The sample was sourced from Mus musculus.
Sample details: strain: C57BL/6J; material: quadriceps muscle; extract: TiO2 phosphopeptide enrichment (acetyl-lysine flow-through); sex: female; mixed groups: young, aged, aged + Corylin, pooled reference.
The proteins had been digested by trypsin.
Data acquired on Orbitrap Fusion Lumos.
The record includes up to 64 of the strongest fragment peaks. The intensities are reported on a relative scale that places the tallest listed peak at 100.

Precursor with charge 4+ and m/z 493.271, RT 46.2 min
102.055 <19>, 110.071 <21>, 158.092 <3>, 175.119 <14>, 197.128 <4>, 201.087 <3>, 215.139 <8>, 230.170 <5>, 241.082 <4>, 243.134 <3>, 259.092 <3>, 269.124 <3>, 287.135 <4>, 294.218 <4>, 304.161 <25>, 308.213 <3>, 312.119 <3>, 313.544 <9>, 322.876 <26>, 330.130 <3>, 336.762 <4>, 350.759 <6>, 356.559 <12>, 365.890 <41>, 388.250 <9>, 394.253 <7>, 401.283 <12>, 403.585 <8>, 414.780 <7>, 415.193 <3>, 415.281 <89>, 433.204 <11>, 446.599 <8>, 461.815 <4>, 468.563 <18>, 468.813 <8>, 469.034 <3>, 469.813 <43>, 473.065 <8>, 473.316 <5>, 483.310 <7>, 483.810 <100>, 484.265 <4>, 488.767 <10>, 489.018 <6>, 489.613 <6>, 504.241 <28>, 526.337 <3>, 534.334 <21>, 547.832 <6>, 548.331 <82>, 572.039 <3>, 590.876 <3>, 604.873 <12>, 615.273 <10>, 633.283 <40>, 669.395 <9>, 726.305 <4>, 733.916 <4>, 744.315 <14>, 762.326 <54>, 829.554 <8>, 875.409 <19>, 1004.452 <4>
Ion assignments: y1 +R (175.119), y2 +E (304.161), y3 +E (433.204), y4 +A (504.241), y5 +E (633.283), y6 +E (762.326), y7 +L (875.409), y8 +E (1004.452), b1++ +(+229.16)-K(+229.16) (294.218), b2++ +I (350.759), b3 +Q(+0.98) (829.554), b3++ (415.281), b4++ +H (483.810), b4+++ (322.876), b5++ +E (548.331), b5+++ (365.890), b6++ +L (604.873), b6+++ (403.585), b7++ +E (669.395), b7+++ (446.599), b8++ +E (733.916), b8+++ (489.613), y1-NH3 (158.092), y2-NH3 (287.135), y3-H2O (415.193), y5-H2O (615.273), y6-H2O (744.315), parent-H2O++++ (488.767), parent-NH3++++ (489.018), int. EA (201.087), int. IQ(+0.98)-CO (215.139), int. EE-H2O (241.082), int. IQ(+0.98) (243.134), int. EE (259.092), int. EEA-H2O (312.119), int. EEA (330.130), E immonium (102.055), H immonium (110.071), tag ion (230.170)
First choice: (+229.16)-K(+229.16)IQ(+0.98)HELEEAEER - 50%; alternatively (+229.16)-K(+229.16)LQ(+0.98)HELEEAEER - 50%
The sequence fits with Ile and with Leu.
Precursor neutral mass: 1969.055 Da